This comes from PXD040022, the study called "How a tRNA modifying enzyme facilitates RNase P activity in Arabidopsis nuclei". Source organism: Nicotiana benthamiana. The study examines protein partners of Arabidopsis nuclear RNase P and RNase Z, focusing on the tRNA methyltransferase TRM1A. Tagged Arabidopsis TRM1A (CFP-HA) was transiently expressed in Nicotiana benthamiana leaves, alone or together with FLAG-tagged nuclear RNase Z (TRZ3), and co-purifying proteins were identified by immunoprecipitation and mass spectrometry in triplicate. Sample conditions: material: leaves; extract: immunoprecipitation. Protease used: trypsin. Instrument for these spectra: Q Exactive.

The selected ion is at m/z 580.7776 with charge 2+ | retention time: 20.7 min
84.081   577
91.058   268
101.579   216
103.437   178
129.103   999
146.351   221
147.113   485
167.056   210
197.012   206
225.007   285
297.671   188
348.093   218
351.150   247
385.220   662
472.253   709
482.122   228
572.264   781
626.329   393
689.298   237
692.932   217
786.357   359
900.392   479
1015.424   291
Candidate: RLDSPGC[Carbamidomethyl]NNK
Reliability: almost certain
Close rivals: none found
Mods: carbamidomethylation on C7
Mass error: +0.2 ppm
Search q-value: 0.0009
From protein: Aspartyl protease family protein 2-like (LOC107791575, A0A1S3ZXT0)
Location: 194-203
Observed mass: 1159.541 Da
Order not fixed by the main ion series: R1-D3, P5-G6
Identified fragments:
| m/z | ion |
|---|---|
| 84.08 | imm K-17 |
| 129.10 | y1-18 |
| 147.11 | y1 |
| 385.22 | b3 |
| 472.25 | b4 |
| 572.26 | p-17^2 |
| 626.33 | b6 |
| 689.30 | y6 |
| 786.36 | b7 |
| 900.39 | b8 |